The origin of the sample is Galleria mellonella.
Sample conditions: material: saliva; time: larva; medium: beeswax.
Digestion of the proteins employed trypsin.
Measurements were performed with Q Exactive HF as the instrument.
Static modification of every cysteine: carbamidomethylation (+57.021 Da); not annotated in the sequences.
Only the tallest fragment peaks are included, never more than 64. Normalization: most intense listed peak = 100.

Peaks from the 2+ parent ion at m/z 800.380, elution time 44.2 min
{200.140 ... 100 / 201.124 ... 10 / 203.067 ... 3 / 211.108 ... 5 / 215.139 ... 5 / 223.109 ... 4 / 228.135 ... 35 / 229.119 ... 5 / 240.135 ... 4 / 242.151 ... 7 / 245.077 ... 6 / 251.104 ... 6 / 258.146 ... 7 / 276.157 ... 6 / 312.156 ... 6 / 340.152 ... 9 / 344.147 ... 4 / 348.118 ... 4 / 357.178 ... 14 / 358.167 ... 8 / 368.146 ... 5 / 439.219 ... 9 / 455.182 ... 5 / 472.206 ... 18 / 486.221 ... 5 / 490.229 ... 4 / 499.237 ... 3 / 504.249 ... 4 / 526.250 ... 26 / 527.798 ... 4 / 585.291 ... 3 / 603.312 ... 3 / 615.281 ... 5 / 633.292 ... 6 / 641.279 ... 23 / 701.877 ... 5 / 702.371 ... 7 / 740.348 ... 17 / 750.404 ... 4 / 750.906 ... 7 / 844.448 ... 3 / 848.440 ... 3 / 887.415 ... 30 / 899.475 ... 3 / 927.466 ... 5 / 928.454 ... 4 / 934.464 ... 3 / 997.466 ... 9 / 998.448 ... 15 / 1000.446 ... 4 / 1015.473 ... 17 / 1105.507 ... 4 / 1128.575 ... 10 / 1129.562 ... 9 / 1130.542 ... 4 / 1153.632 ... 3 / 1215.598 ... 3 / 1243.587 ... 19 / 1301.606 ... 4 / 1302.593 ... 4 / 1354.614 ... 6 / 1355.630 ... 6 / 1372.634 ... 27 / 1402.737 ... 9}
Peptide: NIEDIQFVDSYEK (near certain)
Chemical formula: C71H106N16O26 | Calculated monoisotopic mass: 1598.7464 Da | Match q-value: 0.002 | Taxon: Galleria mellonella | Peptide ends: one end was not made by the enzyme | Residues the ladder does not order: N1-I2, E12-K13
What each peak is: 200.140 [a2], 201.124 [internal-DI-CO], 203.067 [internal-DS], 211.108 [b2-NH3], 223.109 [internal-SY-CO], 228.135 [b2], 229.119 [internal-DI], 242.151 [internal-IQ], 245.077 [internal-ED], 251.104 [internal-SY], 258.146 [y2-H2O], 276.157 [y2], 340.152 [b3-NH3], 357.178 [b3], 439.219 [y3], 455.182 [b4-NH3], 472.206 [b4], 486.221 [internal-EDIQ], 490.229 [internal-QFVD], 499.237 [y8-H2O++], 504.249 [internal-DIQF], 526.250 [y4], 585.291 [b5], 641.279 [y5], 740.348 [y6], 887.415 [y7], 997.466 [y8-H2O], 998.448 [y8-NH3], 1015.473 [y8], 1128.575 [y9], 1243.587 [y10], 1354.614 [y11-H2O], 1372.634 [y11]